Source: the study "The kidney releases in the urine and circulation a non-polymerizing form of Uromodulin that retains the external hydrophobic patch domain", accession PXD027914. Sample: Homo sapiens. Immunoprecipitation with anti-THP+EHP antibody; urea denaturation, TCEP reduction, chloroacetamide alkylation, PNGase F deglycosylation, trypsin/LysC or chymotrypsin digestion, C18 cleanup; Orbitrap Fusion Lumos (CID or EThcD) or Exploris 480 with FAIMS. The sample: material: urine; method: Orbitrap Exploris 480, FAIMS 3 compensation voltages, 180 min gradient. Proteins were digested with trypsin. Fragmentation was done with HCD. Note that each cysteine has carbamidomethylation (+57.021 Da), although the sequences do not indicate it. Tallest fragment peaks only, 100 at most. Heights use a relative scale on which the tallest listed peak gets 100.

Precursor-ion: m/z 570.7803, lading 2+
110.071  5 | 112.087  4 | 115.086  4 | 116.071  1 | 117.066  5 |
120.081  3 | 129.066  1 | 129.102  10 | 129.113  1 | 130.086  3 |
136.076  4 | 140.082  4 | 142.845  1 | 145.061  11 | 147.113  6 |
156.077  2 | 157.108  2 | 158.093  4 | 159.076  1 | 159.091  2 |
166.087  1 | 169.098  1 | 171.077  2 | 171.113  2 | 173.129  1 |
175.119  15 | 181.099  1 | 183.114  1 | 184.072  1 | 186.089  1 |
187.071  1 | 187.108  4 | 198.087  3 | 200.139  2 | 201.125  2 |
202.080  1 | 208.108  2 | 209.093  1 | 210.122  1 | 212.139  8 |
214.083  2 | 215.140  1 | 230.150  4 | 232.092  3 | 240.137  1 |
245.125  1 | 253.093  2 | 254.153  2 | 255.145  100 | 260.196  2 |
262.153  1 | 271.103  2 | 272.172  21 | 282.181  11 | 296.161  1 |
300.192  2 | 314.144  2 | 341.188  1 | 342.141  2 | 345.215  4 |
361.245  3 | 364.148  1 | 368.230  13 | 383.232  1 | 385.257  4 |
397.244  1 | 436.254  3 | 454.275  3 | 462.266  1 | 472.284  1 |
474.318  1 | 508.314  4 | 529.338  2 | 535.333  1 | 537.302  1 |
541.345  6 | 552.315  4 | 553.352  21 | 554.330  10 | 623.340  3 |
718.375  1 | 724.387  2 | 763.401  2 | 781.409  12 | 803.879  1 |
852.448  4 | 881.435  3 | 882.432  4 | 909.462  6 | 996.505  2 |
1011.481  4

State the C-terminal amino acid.
It is lysine (K).

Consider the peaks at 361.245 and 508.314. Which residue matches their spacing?
Gap: 147.069 | Match: phenylalanine (F) | Residue mass: 147.068

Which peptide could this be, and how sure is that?
SGSGAGTDFTLK, confident

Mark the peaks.
- a2, 117.066
- Imm-F, 120.081
- y1-H2O, 129.102
- y1-NH3, 130.086
- b2, 145.061
- y1, 147.113
- b3-H2O, 214.083
- b3, 232.092
- y2, 260.196
- b4-H2O, 271.103
- b5-H2O, 342.141
- y3, 361.245
- y4, 508.314
- y5, 623.340
- y6, 724.387
- y7-H2O, 763.401
- y7, 781.409
- y8, 852.448
- y9, 909.462
- y10, 996.505

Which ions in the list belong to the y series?
y1, y2, y3, y4, y5, y6, y7, y8, y9 and y10.

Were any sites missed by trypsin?
There are none.